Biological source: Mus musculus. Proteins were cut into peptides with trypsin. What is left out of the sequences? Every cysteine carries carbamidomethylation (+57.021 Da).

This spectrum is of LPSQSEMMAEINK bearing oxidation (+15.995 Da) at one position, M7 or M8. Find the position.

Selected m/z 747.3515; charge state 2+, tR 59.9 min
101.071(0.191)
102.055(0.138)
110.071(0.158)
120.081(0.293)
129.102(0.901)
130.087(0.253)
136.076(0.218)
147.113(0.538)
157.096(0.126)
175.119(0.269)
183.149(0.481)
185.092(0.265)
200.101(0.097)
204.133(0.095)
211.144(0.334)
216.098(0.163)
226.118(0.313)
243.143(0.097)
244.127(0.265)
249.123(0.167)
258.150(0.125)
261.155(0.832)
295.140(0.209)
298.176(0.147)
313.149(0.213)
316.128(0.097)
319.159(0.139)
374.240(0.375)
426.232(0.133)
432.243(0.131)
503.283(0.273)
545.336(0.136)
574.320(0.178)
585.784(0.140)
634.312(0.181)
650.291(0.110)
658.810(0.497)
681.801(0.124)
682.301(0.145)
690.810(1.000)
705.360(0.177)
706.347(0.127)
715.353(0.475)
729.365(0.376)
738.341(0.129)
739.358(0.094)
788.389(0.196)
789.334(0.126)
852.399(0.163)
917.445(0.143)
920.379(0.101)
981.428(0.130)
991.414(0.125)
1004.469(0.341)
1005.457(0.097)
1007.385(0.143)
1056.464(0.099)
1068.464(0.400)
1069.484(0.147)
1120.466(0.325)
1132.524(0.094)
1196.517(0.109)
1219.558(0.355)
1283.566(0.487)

M7 carries the modification: LPSQSEM(+15.99)MAEINK. Take y6 at 705.360 and b7 at 789.334: this evidence fits M7 and not M8.

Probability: 95%
Peak assignments: {"690.810": "y12++", "129.102": "y1-H2O", "261.155": "y2", "147.113": "y1", "658.810": "y12-CH4SO++", "1283.566": "y11", "183.149": "a2", "715.353": "p-CH4SO++", "1068.464": "y9", "374.240": "y3", "1219.558": "y11-CH4SO", "1004.469": "y9-CH4SO", "211.144": "b2", "1120.466": "b10", "503.283": "y4", "244.127": "y2-NH3", "185.092": "internal PS", "130.087": "y1-NH3", "313.149": "internal PSQ", "295.140": "internal PSQ-H2O", "101.071": "imm(Q)", "574.320": "y5", "705.360": "y6", "216.098": "internal SQ", "852.399": "y7", "298.176": "b3", "682.301": "y12-NH3++", "917.445": "y8-CH4SO", "102.055": "imm(E)", "426.232": "b4", "981.428": "y8", "738.341": "p-H2O++", "157.096": "internal PS-CO", "789.334": "b7", "991.414": "b9", "681.801": "y12-H2O++", "1196.517": "y10", "920.379": "b8", "1056.464": "b10-CH4SO", "243.143": "y2-H2O", "1132.524": "y10-CH4SO"}